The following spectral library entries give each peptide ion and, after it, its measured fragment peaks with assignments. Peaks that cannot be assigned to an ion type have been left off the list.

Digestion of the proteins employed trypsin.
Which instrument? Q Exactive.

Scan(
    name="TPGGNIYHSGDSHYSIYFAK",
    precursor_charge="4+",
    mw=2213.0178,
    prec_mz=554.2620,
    mass=[171.113,218.150,228.135,229.093,326.146,364.187,365.218,439.231,528.282,728.398,891.463,1115.549,1374.635,1511.705,1674.757,2015.918],
    rel_int=[39,44,22,27,30,21,51,20,48,84,100,32,44,46,30,31],
    assignment=["a2","y2","a3","int GGN","int PGGN","int YSI","y3","int PGGNI","y4","y6","y7","y9","y12","y13","y14","y18"]
)
Estimated probability: 99%

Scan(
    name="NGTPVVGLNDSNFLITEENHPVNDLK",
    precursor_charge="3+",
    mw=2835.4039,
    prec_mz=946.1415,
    mass=[230.077,255.109,256.093,260.197,273.119,296.197,353.219,426.198,469.239,489.269,539.284,667.382,685.389,804.436,822.445,834.937,936.491,1065.531,1194.573,1277.610,1278.596,1295.626,1390.682,1408.703,1504.747,1521.789,1523.781,1668.849,1851.901,2251.096,2269.112],
    rel_int=[5,8,8,17,16,11,8,8,3,7,4,3,78,6,11,3,21,13,21,4,17,100,6,63,3,37,10,15,3,8,13],
    assignment=["int ND","b3-H2O","b3-NH3","y2","b3","int PVV","int PVVG","int PVND","b5","y4","int PVNDL","y6-H2O","y6","y7-H2O","y7","y14 2+","y8","y9","y10","y11-H2O","y11-NH3","y11","y12-H2O","y12","y13-NH3","y13","b15-H2O","y14","y16-H2O","y20-H2O","y20"]
)
Estimated probability: 99%

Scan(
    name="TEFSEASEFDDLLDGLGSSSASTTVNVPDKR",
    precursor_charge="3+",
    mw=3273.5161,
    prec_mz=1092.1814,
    mass=[231.098,235.108,270.108,288.119,303.214,344.145,346.140,360.157,364.150,378.130,378.166,435.187,447.188,465.197,498.265,515.293,576.236,614.362,647.271,711.378,728.405,827.474,863.336,928.522,1029.567,1116.601,1187.637,1274.672,1297.123,1361.700,1397.164,1448.738,1449.181,1488.732,1505.756,1522.714,1618.837,1675.860,1790.890,1903.971,2017.057,2132.086,2247.118,2394.177,2505.203,2523.228,2610.254,2663.265,2681.290,2810.328,2879.344],
    rel_int=[51,7,5,8,61,4,11,4,6,6,12,7,7,4,3,60,6,12,7,5,32,14,3,20,19,34,19,22,3,28,3,13,6,7,100,4,15,94,61,35,19,19,17,37,8,20,59,8,40,13,5],
    assignment=["b2","int FS","int SEA-H2O","int SEA","y2","int DDL","int EFS-H2O","b3-H2O","int EFS","int FDD","b3","int FSEA","b4-H2O","b4","y4-NH3","y4","b5-H2O","y5","b6-H2O","y6-NH3","y6","y7","b8-H2O","y8","y9","y10","y11","y12","y25-NH3 2+","y13","y27-NH3 2+","y14","y28 2+","y15-NH3","y15","y29 2+","y16","y17","y18","y19","y20","y21","y22","y23","y24-H2O","y24","y25","y26-H2O","y26","y27","y28-H2O"]
)
Estimated probability: 99%

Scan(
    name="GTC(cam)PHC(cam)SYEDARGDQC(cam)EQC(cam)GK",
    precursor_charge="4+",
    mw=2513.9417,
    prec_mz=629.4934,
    mass=[204.134,207.124,235.119,262.087,298.097,301.097,364.165,395.151,400.194,418.141,474.213,475.195,492.225,603.258,621.266,646.266,712.290,781.297,892.332,909.356,981.872,1081.396,1308.543,1534.596,1552.615,1715.674,1785.679,1802.708,1944.716,1962.737,2099.796],
    rel_int=[13,5,28,3,13,12,26,5,4,3,5,11,7,5,6,6,12,11,7,5,14,3,100,10,31,10,7,56,30,71,84],
    assignment=["y2","int PH-CO","int PH","int TC(cam)","int HC(cam)","b3-H2O","y3","int C(cam)PH","int DARG","int QC(cam)E","y4-H2O","y12 3+","y4","y5-H2O","y5","y11-NH3 2+","y12 2+","y6","y7-NH3","y7","y16 2+","y9","y11","y13-H2O","y13","y14","y15-NH3","y15","y16-H2O","y16","y17"]
)
Estimated probability: 99%

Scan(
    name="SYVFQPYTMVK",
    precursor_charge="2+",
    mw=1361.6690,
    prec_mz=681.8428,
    mass=[101.071,104.053,120.081,129.102,130.087,136.076,147.113,219.149,223.108,246.181,247.144,251.103,276.134,344.162,350.171,362.171,377.222,478.270,493.213,592.281,641.336,738.386,848.433,849.416,1013.512,1112.578],
    rel_int=[8,45,31,19,11,36,21,10,99,11,5,76,13,10,19,22,9,13,16,11,7,100,9,27,30,9],
    assignment=["imm Q","imm M","imm F","y1-H2O","y1-NH3","imm Y","y1","int VF-CO","a2","y2","int VF","b2","int FQ","int PYT-H2O","b3","int PYT","y3","y4","int PYTM","int PYTMV","y5","y6","y7-H2O","y7-NH3","y8","y9"]
)
Estimated probability: 99%